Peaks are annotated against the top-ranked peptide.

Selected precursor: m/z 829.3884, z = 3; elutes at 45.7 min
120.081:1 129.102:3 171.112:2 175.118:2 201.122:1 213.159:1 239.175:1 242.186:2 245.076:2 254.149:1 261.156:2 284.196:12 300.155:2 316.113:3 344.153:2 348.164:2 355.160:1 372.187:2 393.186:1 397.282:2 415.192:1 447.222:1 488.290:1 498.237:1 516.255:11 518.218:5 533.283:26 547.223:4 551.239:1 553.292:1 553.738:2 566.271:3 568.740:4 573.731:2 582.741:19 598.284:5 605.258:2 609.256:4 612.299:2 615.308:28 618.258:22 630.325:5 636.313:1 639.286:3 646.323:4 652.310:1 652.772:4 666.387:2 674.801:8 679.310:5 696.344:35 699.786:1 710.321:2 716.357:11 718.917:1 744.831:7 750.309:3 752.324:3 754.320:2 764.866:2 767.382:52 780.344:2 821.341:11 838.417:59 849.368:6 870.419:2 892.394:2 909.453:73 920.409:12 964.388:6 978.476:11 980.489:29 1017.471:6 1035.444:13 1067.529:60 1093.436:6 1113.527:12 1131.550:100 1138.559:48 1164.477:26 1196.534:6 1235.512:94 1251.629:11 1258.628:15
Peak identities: {"175.118": "y1+", "533.283": "y4+", "696.344": "y5+", "767.382": "y6+", "838.417": "y7+", "909.453": "y8+", "980.489": "y9+", "1067.529": "y10+", "1138.559": "y11+", "393.186": "b4+", "821.341": "b8+", "920.409": "b9+", "1035.444": "b10+", "518.218": "b10++", "1164.477": "b11+", "582.741": "b11++", "1235.512": "b12+", "618.258": "b12++", "674.801": "b13++", "710.321": "b14++", "348.164": "y2-NH3+", "516.255": "y4-NH3+", "679.310": "y5-NH3+", "573.731": "b11-H2O++", "609.256": "b12-H2O++", "744.831": "b15-H2O++", "780.344": "b16-H2O++", "245.076": "int. DE", "316.113": "int. DEA"}
Hits:
* APHSPDSEVDEAIASAAAAYPAW[Trp->Kynurenin]R	90%
Mass error: -3.1 ppm | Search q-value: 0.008 | Observed mass: 2485.143 Da

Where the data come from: Species sampled: Polytomella sp. SAG 198.80. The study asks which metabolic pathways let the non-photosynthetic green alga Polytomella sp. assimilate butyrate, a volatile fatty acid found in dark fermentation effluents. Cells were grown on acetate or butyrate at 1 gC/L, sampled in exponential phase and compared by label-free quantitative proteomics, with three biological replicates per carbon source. Recorded for this sample: strain: SAG 198.80; material: cells; medium: HBP medium with butyrate (1 gC/L); time: exponential growth phase. Cleaved with trypsin. Spectra from Q Exactive HF.